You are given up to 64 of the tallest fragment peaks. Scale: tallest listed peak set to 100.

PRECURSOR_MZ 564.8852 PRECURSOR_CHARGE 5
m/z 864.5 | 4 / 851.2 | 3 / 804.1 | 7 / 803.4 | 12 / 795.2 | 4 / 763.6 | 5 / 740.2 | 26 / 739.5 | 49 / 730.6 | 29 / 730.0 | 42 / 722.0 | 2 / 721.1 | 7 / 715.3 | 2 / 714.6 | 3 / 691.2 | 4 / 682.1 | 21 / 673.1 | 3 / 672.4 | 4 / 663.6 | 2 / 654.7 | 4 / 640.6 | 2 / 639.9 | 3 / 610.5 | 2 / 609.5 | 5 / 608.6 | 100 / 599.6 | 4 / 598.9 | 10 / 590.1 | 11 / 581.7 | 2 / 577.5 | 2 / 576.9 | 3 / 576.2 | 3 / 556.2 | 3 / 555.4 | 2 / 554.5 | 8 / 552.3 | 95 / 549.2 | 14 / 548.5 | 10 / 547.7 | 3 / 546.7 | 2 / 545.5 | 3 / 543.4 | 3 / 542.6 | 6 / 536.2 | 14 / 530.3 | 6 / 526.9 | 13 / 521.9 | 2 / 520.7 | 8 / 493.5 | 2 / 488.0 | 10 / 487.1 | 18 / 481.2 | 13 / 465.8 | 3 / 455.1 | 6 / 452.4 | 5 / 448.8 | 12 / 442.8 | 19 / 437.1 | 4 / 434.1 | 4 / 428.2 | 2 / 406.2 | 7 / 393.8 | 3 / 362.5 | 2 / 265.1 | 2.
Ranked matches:
1. NVKPEHYLNTM[+15.9949]DFLQAIRETQEK: probable
Molecular formula: C123H194N34O40S | Calculated mass: 2819.3912 Da | Precursor error: -0.6 ppm | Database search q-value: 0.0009 | Precursor neutral mass: 2819.390 Da | Stretches of unproven order: N1-N9, Q15-K23
Annotated peaks:
| m/z | ion |
|---|---|
| 448.8 | b_11^3 |
| 487.1 | b_12^3 or y_4-H2O |
| 536.2 | b_13^3 |
| 548.5 | b_9^2 |
| 552.3 | y_9^2 |
| 598.9 | b_10^2 |
| 608.6 | y_10^2 |
| 682.1 | y_11^2 |
| 730.0 | b_12^2 or b_18^3 |
| 739.5 | y_12^2 |
| 803.4 | b_13^2 |

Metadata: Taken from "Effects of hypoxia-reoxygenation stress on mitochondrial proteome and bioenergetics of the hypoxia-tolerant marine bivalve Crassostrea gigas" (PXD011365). Sample: Magallana gigas. Conditions of this sample: material: gill mitochondria. The proteins were cleaved with trypsin. Precursors were fragmented using CID. Fragment tolerance: 0.5 m/z.